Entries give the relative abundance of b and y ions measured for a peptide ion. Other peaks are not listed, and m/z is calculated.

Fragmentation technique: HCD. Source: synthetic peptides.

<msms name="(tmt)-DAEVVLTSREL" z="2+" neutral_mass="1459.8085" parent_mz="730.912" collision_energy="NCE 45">
<mz_values>545.277 644.345 345.197 743.414 416.234 417.246 1116.626 132.102 504.278 605.325 856.498 916.546 718.409 303.166 817.478 261.145 600.843 957.545 1045.589</mz_values>
<intensity_values>100 62 59 28 26 6 6 5 5 5 5 4 3 2 2 1 1 1 1</intensity_values>
<ion>"b3" "b4" "b1" "b5" "b2" "y3" "y10" "y1" "y4" "y5" "b6" "y8" "y6" "y5++" "y7" "y2" "b9++" "b7" "y9"</ion>
</msms>

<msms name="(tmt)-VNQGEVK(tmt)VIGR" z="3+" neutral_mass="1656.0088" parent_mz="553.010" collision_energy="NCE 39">
<mz_values>607.369 664.896 607.875 175.119 656.903 450.813 741.956 329.239 757.404 443.282 232.140 444.293 543.845 713.445 571.340 628.362 345.224 856.473 401.279 801.551 1086.683 515.335 900.619 1328.785</mz_values>
<intensity_values>100 85 70 67 65 56 51 49 39 27 24 21 21 21 20 19 18 8 7 6 5 4 4 3</intensity_values>
<ion>"b7++" "y10++" "y9++" "y1" "b8++" "y6++" "b10++" "b1" "b5" "b2" "y2" "y4" "y8++" "b9++" "b3" "b4" "y3" "b6" "y5++" "y5" "y8" "y7++" "y6" "y10"</ion>
</msms>

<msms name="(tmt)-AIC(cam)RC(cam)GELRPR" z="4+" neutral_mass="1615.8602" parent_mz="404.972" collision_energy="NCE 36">
<mz_values>271.182 175.119 272.172 538.763 301.207 414.291 444.229 474.241 365.715 364.214 449.239 574.322 136.589 595.305 335.703 439.561</mz_values>
<intensity_values>100 51 48 39 34 22 22 15 12 10 6 5 4 4 3 3</intensity_values>
<ion>"y4++" "y1" "y2" "b7++" "b1" "b2" "y7++" "b6++" "b4++" "y6++" "b9+++" "b3" "y2++" "b8++" "y5++" "y10+++"</ion>
</msms>

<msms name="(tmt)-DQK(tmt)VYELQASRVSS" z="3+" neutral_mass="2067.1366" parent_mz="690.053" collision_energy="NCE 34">
<mz_values>611.348 345.197 667.890 465.295 731.919 862.481 546.826 847.463 415.760 734.379 767.438 1139.569 606.321 810.953 976.506 473.256 1238.638 193.082 798.451 1221.688 535.283 106.050 448.251</mz_values>
<intensity_values>100 56 54 51 40 39 38 32 29 20 20 20 17 15 14 13 12 11 10 6 5 3 3</intensity_values>
<ion>"b6++" "b1" "b7++" "b4++" "b8++" "y13++" "b5++" "y8" "b3++" "y7" "b9++" "y10" "y6" "b10++" "y9" "b2" "y11" "y2" "y12++" "b6" "y5" "y1" "y4"</ion>
</msms>

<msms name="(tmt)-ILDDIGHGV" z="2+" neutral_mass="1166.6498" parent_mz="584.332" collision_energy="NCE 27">
<mz_values>497.282 525.793 856.498 686.392 482.272 312.167 799.476 369.188 571.365 597.299 343.254 825.410 175.108 456.338 993.557</mz_values>
<intensity_values>100 69 57 53 30 26 15 13 12 6 4 3 2 2 1</intensity_values>
<ion>"b7++" "b8++" "b6" "b4" "y5" "y3" "b5" "y4" "b3" "y6" "b1" "y8" "y2" "b2" "b7"</ion>
</msms>

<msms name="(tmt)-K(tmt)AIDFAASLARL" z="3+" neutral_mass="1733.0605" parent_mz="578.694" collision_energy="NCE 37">
<mz_values>443.792 631.879 588.363 552.845 848.499 329.736 517.326 386.278 294.218 630.393 701.430 963.526 559.356 723.940 359.240 688.421 1147.647 132.102 288.203 472.324 587.428 886.576 658.465 1076.610</mz_values>
<intensity_values>100 24 23 22 22 21 17 15 12 9 9 9 8 5 3 3 3 2 2 2 2 2 1 1</intensity_values>
<ion>"b4++" "b8++" "b7++" "b6++" "y8" "b2++" "b5++" "b3++" "b1++" "y6" "y7" "y9" "y5" "b10++" "y3" "b9++" "y11" "y1" "y2" "y4" "b1" "b4" "b2" "y10"</ion>
</msms>

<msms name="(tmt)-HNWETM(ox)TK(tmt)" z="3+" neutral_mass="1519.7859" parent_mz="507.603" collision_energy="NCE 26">
<mz_values>398.701 477.323 725.406 334.179 796.394 449.224 363.207 624.359 376.276 481.272 667.351 522.742 367.229 312.683 854.449 897.442 241.140 573.266 520.768</mz_values>
<intensity_values>100 100 65 55 55 51 48 46 43 36 31 21 17 15 13 13 5 5 3</intensity_values>
<ion>"b4++" "y2" "y4" "b3++" "b4" "b5++" "y4++" "y3" "y1" "b2" "b3" "b6++" "b1" "y3++" "y5" "b5" "b2++" "b7++" "y6++"</ion>
</msms>

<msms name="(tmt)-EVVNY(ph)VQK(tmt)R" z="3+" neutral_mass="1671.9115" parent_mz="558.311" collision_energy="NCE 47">
<mz_values>359.213 458.281 671.393 175.119 557.350 914.422 266.692 608.326 660.435 558.792 657.860 330.721 1013.491 1116.576 759.504 1141.549 501.770 380.256 1002.534 1215.645</mz_values>
<intensity_values>100 96 83 67 59 16 10 10 8 6 6 5 5 5 4 4 3 2 2 2</intensity_values>
<ion>"b1" "b2" "b4" "y1" "b3" "b5" "y2++" "y7++" "y3" "y6++" "y8++" "y3++" "b6" "y6" "y4" "b7" "y5++" "y4++" "y5" "y7"</ion>
</msms>

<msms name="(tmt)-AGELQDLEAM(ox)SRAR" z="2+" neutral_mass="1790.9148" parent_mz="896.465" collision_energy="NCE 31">
<mz_values>843.441 949.488 1085.568 487.271 175.119 707.362 600.355 728.414 301.207 246.156 809.409 956.525 1156.605 653.333 1305.658 402.257 489.289 1617.810 358.229 836.404</mz_values>
<intensity_values>100 26 18 16 12 8 7 7 6 5 5 5 5 4 4 3 3 3 2 2</intensity_values>
<ion>"b6" "y8" "b8" "b3" "y1" "y6" "b4" "b5" "b1" "y2" "b13++" "b7" "b9" "y11++" "y11" "y3" "y4" "b13" "b2" "y7"</ion>
</msms>

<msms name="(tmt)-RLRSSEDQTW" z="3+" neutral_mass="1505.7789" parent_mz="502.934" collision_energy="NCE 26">
<mz_values>537.299 601.328 651.852 205.097 306.145 479.785 434.203</mz_values>
<intensity_values>100 59 54 36 14 6 5</intensity_values>
<ion>"b7++" "b8++" "b9++" "y1" "y2" "b6++" "y3"</ion>
</msms>

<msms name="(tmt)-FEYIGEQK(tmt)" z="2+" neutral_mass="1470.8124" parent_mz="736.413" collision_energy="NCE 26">
<mz_values>690.398 506.281 782.429 669.345 966.546 504.334 803.482 968.493 377.239 1095.588 376.276 839.450 633.377</mz_values>
<intensity_values>100 75 66 63 57 55 46 42 40 40 38 16 14</intensity_values>
<ion>"y4" "b2" "b4" "b3" "y6" "y2" "y5" "b6" "b1" "y7" "y1" "b5" "y3"</ion>
</msms>

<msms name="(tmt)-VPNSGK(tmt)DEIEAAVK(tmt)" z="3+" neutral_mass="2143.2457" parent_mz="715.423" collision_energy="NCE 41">
<mz_values>329.239 376.276 908.514 617.418 475.344 546.381 746.461 578.840 643.361 764.425 988.588 799.943 859.545 802.967 835.462 1103.615 859.988 540.334 699.903 759.451 627.366 521.326 684.388 730.940 884.996 1285.715 426.291</mz_values>
<intensity_values>100 63 40 29 27 25 20 19 15 12 10 9 9 7 6 6 5 4 4 4 3 2 2 2 2 2 1</intensity_values>
<ion>"b1" "y1" "y13++" "y4" "y2" "y3" "y5" "b7++" "b8++" "b10++" "y7" "b11++" "y6" "y11++" "b12++" "y8" "y12++" "b3" "b9++" "y10++" "b4" "b6++" "b5" "y9++" "b13++" "b8" "b2"</ion>
</msms>

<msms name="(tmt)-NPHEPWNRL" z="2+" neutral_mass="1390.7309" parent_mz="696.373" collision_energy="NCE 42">
<mz_values>344.213 685.378 707.367 1048.532 578.325 402.714 354.187 441.266 814.421 288.203 951.480 402.246 588.325 1104.542 630.825 552.775</mz_values>
<intensity_values>100 77 33 31 28 17 14 14 11 5 4 3 3 3 2 1</intensity_values>
<ion>"b1" "y5" "b4" "y8" "b3" "b5++" "b4++" "b2" "y6" "y2" "y7" "y3" "y4" "b7" "b8++" "b7++"</ion>
</msms>

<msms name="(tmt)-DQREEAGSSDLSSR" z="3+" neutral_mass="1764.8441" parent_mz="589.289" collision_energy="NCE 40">
<mz_values>652.799 345.197 462.267 711.334 808.380 175.119 879.417 444.225 664.326 577.294 751.358 473.256 1008.459 349.183 595.286 709.341 1137.502 315.182 508.254 551.770 752.857 262.151 379.703 796.373 289.151 647.305 1304.592 479.743 887.442</mz_values>
<intensity_values>100 60 60 46 27 26 22 11 11 10 10 9 9 8 8 8 8 7 6 6 6 5 5 5 3 3 3 2 1</intensity_values>
<ion>"b10++" "b1" "y4" "y13++" "y8" "y1" "y9" "b5++" "y6" "y5" "y7" "b2" "y10" "y3" "b9++" "b11++" "y11" "b3++" "b7++" "b8++" "b12++" "y2" "b4++" "b13++" "y5++" "y12++" "b10" "b6++" "b5"</ion>
</msms>